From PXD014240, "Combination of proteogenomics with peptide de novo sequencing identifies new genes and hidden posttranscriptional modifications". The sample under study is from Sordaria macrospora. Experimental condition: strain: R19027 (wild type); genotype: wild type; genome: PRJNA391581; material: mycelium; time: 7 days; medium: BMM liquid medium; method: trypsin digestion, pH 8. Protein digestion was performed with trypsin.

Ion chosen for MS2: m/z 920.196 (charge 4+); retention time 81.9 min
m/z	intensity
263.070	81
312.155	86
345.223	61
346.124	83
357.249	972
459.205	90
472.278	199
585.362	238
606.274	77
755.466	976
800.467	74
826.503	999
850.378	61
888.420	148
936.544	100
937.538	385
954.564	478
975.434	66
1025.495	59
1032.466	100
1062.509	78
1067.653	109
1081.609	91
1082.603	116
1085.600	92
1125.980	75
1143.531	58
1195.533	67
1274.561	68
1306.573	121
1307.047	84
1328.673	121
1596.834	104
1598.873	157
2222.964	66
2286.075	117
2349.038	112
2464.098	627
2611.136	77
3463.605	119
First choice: LTDEFANDFNKGFDSAKGEYVDM(+15.99)IQAGILDPLK (good)
Modified residues: oxidation on M23
Molecular formula: C164H249N39O55S
Calculated monoisotopic mass: 3676.7607 Da
Matched intensity: 75%
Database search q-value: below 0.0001
Observed mass: 3676.755 Da
Residues the ladder does not order: L1-T2, D3-E4, A6-V21, G27-I28, P31-K33
Labelled peaks:
263.070	81	int DM(+15.99)
312.155	86	b3-H2O
345.223	61	n/a
346.124	83	int TDE
357.249	972	y3
459.205	90	b4
472.278	199	y4
585.362	238	y5
606.274	77	b5
755.466	976	y7
800.467	74	n/a
826.503	999	y8
850.378	61	n/a
888.420	148	n/a
936.544	100	y9-H2O
937.538	385	y9-NH3
954.564	478	y9
975.434	66	n/a
1025.495	59	n/a
1032.466	100	n/a
1062.509	78	n/a
1067.653	109	y10
1081.609	91	n/a
1082.603	116	n/a
1085.600	92	n/a
1125.980	75	n/a
1143.531	58	n/a
1195.533	67	n/a
1274.561	68	n/a
1306.573	121	n/a
1307.047	84	n/a
1328.673	121	n/a
1596.834	104	n/a
1598.873	157	n/a
2222.964	66	n/a
2286.075	117	n/a
2349.038	112	b21
2464.098	627	b22
2611.136	77	b23
3463.605	119	y31